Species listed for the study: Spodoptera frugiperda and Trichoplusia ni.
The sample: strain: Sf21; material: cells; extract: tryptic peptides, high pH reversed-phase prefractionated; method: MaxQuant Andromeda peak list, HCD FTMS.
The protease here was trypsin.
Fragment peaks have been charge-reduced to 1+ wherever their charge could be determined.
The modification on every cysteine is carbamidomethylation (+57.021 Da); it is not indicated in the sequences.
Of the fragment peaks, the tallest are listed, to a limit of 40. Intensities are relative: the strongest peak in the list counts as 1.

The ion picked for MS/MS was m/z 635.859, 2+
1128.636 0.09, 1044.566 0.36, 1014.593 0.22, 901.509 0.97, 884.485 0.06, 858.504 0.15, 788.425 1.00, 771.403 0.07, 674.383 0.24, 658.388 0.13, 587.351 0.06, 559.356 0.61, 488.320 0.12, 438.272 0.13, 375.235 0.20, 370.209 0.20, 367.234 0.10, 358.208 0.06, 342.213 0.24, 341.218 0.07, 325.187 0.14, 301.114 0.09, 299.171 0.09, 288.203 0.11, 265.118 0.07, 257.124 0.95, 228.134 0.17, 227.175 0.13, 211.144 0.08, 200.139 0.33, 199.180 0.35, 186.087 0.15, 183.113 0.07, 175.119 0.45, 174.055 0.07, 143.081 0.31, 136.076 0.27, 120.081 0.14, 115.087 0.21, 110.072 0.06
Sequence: AANLLNDALSIR
Est. probability: 99%
Next best: none
Modified residues: none; Calculated monoisotopic mass: 1269.7041 Da; Backbone bonds with an ion: 10 of 11; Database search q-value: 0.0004; Cleavage: one end was not made by the enzyme; Residues the ladder does not order: none
Ions assigned: y7+ at 788.425; y8+ at 901.509; b3+ at 257.124; y5+ at 559.356; y1+ at 175.119; int. LL-CO at 199.180; int. NL-CO at 200.139; b2+ at 143.081; y6+ at 674.383; a4+ at 342.213; y9+ at 1014.593; a2+ at 115.087; y3+ at 375.235; b4+ at 370.209; int. NL at 228.134; int. AN at 186.087; int. LL at 227.175; y4+ at 488.320; y2+ at 288.203; int. NDA at 301.114; y10+ at 1128.636; int. ANL at 299.171; y7-NH3+ at 771.403; int. NLL at 341.218; y3-NH3+ at 358.208; y8-NH3+ at 884.485